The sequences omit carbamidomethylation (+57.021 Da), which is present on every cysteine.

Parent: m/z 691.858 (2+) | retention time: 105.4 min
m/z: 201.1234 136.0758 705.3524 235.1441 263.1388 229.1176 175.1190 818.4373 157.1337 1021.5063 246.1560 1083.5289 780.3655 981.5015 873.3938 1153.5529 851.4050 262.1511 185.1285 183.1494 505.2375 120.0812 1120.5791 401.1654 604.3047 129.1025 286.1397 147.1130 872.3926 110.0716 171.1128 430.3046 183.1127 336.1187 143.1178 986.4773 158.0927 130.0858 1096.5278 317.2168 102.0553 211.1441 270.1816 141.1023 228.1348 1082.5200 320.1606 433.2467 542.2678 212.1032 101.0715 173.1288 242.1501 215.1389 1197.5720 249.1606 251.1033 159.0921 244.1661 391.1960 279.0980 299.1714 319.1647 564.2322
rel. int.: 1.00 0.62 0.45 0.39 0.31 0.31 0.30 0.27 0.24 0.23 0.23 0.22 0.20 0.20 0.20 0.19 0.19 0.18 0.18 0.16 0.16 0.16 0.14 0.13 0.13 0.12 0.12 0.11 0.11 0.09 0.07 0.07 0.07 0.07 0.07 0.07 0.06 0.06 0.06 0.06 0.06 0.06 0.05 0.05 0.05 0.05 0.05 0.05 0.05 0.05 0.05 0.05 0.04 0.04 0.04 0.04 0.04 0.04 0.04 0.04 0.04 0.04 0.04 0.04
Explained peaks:
175.1190	y1 +R
246.1560	y2 +A
780.3655	y7
851.4050	y8 +A
1021.5063	y10 +GL
1120.5791	y11 +V
263.1388	b2 +VY
158.0927	y1-NH3
235.1441	a2
242.1501	internal GLA
270.1816	internal VGL
299.1714	internal GLAG
320.1606	internal YVG
433.2467	internal YVGL
101.0715	imm(Q)
120.0812	imm(F)
136.0758	imm(Y)
Candidate peptides: {"VYVGLAGFQSDAR": 0.99}
Calculated monoisotopic mass: 1381.6990 Da; Explained intensity: 34%; Bonds covered: 6 of 12; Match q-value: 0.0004
Likely also present: DLGDYLTVNESR (2+), giving b2 229.1176, y2 262.1511, b3 286.1397, y3 391.1960, b4 401.1654, y4 505.2375, b5 564.2322, y5 604.3047, y6 705.3524, y7 818.4373, y8 981.5015, y9 1096.5278, y10 1153.5529

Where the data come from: The study's record names Caenorhabditis elegans and Homo sapiens. Proteolysis: trypsin. Spectra were recorded on Q Exactive HF using HCD fragmentation.